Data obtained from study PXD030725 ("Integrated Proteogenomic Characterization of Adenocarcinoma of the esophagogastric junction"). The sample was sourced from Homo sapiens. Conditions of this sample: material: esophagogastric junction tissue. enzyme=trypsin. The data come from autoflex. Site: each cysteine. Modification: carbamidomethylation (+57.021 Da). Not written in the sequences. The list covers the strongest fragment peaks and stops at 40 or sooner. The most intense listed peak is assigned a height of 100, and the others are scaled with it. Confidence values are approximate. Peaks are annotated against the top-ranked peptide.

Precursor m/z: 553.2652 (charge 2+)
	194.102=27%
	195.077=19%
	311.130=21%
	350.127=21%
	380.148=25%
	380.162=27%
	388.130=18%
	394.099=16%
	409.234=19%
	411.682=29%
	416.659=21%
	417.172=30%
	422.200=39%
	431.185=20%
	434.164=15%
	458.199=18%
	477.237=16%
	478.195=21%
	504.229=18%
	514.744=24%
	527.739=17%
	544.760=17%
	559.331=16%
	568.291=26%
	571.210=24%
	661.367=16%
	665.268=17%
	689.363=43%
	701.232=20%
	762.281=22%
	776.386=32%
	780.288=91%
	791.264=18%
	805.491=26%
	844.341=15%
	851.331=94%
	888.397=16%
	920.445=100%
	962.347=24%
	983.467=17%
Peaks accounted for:
y(9) 920.45
y(6) 689.36
y(3) 422.20
y(7) 776.39
b(5) 417.17
prec-NH3^2 544.76
Interpretation: GQGSSPVAM(+15.99)QK (probable, 90%)
Modified residues: oxidation on M9
Theoretical neutral mass: 1104.5234 Da
Bonds covered: 4 of 10
From protein: Vinculin (VCL, P18206)
Protein's organism: Homo sapiens
Observed mass: 1104.516 Da